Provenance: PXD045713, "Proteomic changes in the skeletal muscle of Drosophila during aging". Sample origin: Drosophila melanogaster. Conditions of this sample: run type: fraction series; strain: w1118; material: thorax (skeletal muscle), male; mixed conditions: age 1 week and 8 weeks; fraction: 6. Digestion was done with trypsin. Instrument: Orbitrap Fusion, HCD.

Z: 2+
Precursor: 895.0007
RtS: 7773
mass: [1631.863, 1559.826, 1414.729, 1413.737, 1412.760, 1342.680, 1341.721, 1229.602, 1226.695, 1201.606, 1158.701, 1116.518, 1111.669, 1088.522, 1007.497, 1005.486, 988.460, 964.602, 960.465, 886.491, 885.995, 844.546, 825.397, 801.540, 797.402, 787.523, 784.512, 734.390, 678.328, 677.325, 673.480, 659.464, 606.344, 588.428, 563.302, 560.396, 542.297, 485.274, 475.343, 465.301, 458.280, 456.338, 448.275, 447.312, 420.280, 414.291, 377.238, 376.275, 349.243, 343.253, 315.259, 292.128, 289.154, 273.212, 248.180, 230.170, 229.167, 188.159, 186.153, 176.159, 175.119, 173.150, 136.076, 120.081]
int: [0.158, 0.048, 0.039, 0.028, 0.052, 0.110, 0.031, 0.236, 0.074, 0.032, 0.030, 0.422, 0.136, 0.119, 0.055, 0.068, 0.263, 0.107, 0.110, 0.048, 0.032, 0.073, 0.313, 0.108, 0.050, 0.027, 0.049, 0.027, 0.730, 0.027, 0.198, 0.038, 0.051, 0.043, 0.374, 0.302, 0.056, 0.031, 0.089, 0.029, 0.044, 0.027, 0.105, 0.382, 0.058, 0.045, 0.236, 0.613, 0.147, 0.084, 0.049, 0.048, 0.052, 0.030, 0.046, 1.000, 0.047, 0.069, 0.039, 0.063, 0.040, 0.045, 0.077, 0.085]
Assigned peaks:
y1 +K[TMT6plex]	376.275
y2 +A	447.312
y3 +L	560.396
y4 +L	673.480
y5 +Q	801.540
y6 +Y	964.602
y7 +F	1111.669
y8 +D	1226.695
y9 +D	1341.721
y10 +A	1412.760
b1 +[TMT6plex]-F	377.238
b2 +A	448.275
b3 +D	563.302
b4 +D	678.328
b5 +F	825.397
b6 +Y	988.460
b7 +Q	1116.518
b8 +L	1229.602
b9 +L	1342.680
y5-NH3	784.512
a1	349.243
a2	420.280
a5	797.402
a6	960.465
a7	1088.522
a8	1201.606
p-H2O++	885.995
p-NH3++	886.491
int(YQ)	292.128
imm. F	120.081
imm. Y	136.076
intact tag	230.170
Ranking:
1. [TMT6plex]-FADDFYQLLAK[TMT6plex] 0.99
PTMs: a TMT 6/10/11-plex tag on the N-terminus and a TMT 6/10/11-plex tag on K11
Error: +0.3 ppm
Matched intensity: 81%
Bonds covered: 10 of 10
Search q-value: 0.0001
Precursor neutral mass: 1787.987 Da